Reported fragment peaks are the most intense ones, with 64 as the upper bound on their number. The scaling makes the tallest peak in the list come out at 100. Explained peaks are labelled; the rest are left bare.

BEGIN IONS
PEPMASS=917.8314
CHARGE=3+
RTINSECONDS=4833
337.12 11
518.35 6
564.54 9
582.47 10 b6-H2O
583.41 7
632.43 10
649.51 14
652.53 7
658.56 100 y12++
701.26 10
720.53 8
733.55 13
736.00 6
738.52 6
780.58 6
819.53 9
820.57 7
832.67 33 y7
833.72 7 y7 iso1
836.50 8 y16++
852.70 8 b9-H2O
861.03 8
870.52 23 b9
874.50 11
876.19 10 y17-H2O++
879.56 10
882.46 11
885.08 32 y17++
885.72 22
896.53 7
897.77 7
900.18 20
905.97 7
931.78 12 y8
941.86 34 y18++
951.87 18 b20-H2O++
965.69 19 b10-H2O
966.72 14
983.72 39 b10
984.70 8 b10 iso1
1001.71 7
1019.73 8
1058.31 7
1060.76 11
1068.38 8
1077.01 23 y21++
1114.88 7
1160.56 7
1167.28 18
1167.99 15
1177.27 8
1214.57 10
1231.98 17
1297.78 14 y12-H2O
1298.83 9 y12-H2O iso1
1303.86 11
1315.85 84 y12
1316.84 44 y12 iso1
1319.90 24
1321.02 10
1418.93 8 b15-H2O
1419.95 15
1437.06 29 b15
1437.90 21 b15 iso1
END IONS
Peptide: NASLTIGNVLPLGSVPEGTVITNVEEK
Confidence: strong
Mods: none
Elemental formula: C120H203N31O42
Theoretical neutral mass: 2750.4702 Da
Explained intensity: 58%
Observed mass: 2750.472 Da
Order taken from the database: N1-I6, G7-V9, L12-V15, P16-T19, I21-K27

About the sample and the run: Sample details: organism: Lobaria pulmonaria; material: lichen thallus; extract: SDS-PAGE gel band tryptic digest. Digestion: trypsin. For these measurements the instrument was LTQ Orbitrap Elite and fragmentation was done by CID. MS2 resolution: low (0.5 m/z tolerance).